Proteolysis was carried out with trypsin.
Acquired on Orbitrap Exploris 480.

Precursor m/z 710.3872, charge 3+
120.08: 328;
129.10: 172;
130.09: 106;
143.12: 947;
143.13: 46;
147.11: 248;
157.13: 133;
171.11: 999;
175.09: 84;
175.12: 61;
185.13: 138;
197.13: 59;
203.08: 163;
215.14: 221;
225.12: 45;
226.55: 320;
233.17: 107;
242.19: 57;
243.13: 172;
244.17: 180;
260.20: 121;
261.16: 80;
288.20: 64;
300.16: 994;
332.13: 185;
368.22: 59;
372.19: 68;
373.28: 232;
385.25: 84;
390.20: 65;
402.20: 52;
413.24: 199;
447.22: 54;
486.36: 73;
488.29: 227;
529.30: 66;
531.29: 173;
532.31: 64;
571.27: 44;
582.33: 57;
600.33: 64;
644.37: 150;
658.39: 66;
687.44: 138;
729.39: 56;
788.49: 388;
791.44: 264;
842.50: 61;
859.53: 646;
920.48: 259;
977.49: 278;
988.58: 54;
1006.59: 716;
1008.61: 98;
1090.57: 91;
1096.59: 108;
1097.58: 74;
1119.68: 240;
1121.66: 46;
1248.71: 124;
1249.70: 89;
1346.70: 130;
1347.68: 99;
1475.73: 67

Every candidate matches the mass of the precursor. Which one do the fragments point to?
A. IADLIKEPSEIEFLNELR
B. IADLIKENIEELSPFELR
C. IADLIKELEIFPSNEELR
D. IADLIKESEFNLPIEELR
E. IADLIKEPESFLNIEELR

IADLIKEPSEIEFLNELR, labeled A.

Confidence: high, 99%
Identified fragments: 300.16 -> b3 | 120.08 -> imm F | 791.44 -> y6 | 920.48 -> y7 | 413.24 -> b4 | 531.29 -> y4 | 644.37 -> y5 | 185.13 -> b2 | 157.13 -> a2 | 1346.70 -> y11 | 1096.59 -> b10 | 385.25 -> a4 | 372.19 -> internal IEF-H2O | 1475.73 -> y12 | 390.20 -> internal IEF | 288.20 -> y2 | 175.12 -> y1
Probable second peptide in the scan: GIELFATNSILIK, 2+, precursor 709.92. Ions: 147.11 -> y1 | 171.11 -> b2 | 260.20 -> y2 | 373.28 -> y3 | 486.36 -> y4 | 687.44 -> y6 | 788.49 -> y7 | 859.53 -> y8 | 1006.59 -> y9 | 1119.68 -> y10 | 1248.71 -> y11